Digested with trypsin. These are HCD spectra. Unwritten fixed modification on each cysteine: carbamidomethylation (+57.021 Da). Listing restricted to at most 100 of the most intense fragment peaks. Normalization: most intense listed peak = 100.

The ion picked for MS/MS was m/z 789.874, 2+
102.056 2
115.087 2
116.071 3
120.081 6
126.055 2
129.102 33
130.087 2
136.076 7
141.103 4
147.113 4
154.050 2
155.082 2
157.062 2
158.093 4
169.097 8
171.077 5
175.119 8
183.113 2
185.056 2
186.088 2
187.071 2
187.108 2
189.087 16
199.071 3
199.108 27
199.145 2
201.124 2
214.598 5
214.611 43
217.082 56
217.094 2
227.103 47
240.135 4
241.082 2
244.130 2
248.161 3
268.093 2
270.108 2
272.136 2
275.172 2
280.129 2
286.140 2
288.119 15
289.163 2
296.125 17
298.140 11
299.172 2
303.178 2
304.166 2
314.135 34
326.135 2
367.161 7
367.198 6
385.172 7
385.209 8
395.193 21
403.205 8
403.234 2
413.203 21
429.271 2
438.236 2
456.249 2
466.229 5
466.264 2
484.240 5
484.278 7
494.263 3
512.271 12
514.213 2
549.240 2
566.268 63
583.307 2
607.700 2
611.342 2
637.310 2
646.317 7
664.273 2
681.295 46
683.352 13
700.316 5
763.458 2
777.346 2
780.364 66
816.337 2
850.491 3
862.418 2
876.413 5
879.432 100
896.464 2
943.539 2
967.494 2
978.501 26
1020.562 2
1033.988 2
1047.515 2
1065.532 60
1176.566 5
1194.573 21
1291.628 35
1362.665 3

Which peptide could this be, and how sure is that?
SEAPESVVVDYNNR
P(correct): 99%
Alternatives: none in contention

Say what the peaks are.
175.119 is y1 +R | 289.163 is y2 +N | 403.205 is y3 +N | 566.268 is y4 +Y | 681.295 is y5 +D | 780.364 is y6 +V | 879.432 is y7 +V | 978.501 is y8 +V | 1065.532 is y9 +S | 1194.573 is y10 +E | 1291.628 is y11 +P | 646.317 is y11^2 | 1362.665 is y12 +A | 217.082 is b2 +SE | 288.119 is b3 +A | 385.172 is b4 +P | 514.213 is b5 +E | 700.316 is b7 +SV | 158.093 is y1-NH3 | 272.136 is y2-NH3 | 549.240 is y4-NH3 | 664.273 is y5-NH3 | 1047.515 is y9-H2O | 1176.566 is y10-H2O | 637.310 is y11-H2O^2 | 199.071 is b2-H2O | 270.108 is b3-H2O | 367.161 is b4-H2O | 189.087 is a2 | 141.103 is internal AP-CO | 169.097 is internal AP | 187.108 is internal SV | 199.108 is internal PE-CO | 199.145 is internal VV | 227.103 is internal PE | 280.129 is internal EAP-H2O | 296.125 is internal PES-H2O | 298.140 is internal EAP | 314.135 is internal PES | 413.203 is internal PESV | 512.271 is internal PESVV | 611.342 is internal PESVVV | 102.056 is immonium E | 136.076 is immonium Y

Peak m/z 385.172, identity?
mz=385.172; ion=b4; description=the first 4 residues (SEAP), charge 1+